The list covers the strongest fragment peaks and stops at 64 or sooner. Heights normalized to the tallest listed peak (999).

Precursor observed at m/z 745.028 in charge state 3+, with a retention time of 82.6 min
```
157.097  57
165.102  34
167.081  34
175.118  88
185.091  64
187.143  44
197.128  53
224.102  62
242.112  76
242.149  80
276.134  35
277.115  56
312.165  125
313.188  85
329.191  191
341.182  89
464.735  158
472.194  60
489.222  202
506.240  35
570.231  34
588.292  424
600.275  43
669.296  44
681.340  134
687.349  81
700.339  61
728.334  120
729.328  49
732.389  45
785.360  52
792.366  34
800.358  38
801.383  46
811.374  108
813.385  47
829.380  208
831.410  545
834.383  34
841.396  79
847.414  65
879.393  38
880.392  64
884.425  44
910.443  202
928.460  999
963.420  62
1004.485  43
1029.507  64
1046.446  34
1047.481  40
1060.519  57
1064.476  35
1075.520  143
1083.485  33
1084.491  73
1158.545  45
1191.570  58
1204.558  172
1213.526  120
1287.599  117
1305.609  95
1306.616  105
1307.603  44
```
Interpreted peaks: y1 175.118, y3 329.191, y3^2 165.102, y4 489.222, y5 588.292, y6 687.349, y8 831.410, y10 1029.507, y11 1158.545, b3 242.149, b7 728.334, b8 829.380, b9 928.460, b9^2 464.735, b10 1075.520, b11 1204.558, b12 1305.609, y3-NH3 312.165, y4-NH3 472.194, y15-NH3^2 813.385, b8-H2O 811.374, b9-H2O 910.443, b12-H2O 1287.599, a7 700.339, a8 801.383, int GV 157.097, int PS-H2O 167.081, int PS 185.091, int PSG-H2O 224.102, int PSG 242.112, int FE 277.115, int PSGV 341.182, int PSGVVC(cam) 600.275, b12+i 1306.616
Interpretation: AAVYADHTVFETPSGVVC(cam)PGR
Conf.: firm, 99%
Modifications: carbamidomethylation on C18 | Backbone bonds with an ion: 13 of 20 | Stretches of unproven order: A1-V3, Y4-H7, S14-G15, P19-G20

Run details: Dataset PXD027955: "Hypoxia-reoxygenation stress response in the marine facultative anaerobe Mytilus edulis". Source organism: Mytilus edulis. Sample conditions: material: digestive gland mitochondria; extract: phosphoprotein enrichment; treatment: normoxic control. Proteins were subjected to digestion with trypsin. MS instrument: Q Exactive.